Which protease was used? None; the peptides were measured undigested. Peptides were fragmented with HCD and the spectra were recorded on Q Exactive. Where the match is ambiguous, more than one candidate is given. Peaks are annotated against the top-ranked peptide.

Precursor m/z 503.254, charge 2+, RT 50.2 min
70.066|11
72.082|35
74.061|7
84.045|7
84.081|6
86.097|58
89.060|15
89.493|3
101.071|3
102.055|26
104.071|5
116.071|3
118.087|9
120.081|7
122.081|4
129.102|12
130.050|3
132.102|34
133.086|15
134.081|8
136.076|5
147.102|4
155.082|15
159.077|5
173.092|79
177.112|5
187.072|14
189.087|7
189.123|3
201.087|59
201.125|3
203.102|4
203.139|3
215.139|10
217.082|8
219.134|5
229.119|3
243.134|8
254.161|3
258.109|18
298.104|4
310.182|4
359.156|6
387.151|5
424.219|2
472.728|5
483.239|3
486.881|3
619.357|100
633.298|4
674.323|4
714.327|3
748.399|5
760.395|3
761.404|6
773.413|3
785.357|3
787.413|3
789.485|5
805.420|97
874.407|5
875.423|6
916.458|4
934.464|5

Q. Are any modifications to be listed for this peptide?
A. None to report.

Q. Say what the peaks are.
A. 70.066 -> immonium P | 84.045 -> immonium E-H2O | 86.097 -> immonium L/I | 102.055 -> immonium E | 132.102 -> y1 | 136.076 -> immonium Y | 159.077 -> int(EG-CO) | 173.092 -> a2 | 187.072 -> int(EG) | 201.087 -> b2 | 203.139 -> y2 | 254.161 -> int(PR) | 258.109 -> b3 | 310.182 -> y5 2+ | 359.156 -> a4 | 387.151 -> b4 | 619.357 -> y5 | 748.399 -> y6 | 785.357 -> b7-H2O | 787.413 -> y7-H2O | 805.420 -> y7 | 874.407 -> b8 | 916.458 -> y8-H2O | 934.464 -> y8

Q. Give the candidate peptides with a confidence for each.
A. AEGEPRYAL
Assignment confidence: 0.99

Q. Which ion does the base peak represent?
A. Peak at m/z 619.357, assigned y5: the last 5 residues (PRYAL), charge 1+.

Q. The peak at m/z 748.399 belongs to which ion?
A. That peak, m/z 748.399, is y6: the last 6 residues (EPRYAL), charge 1+.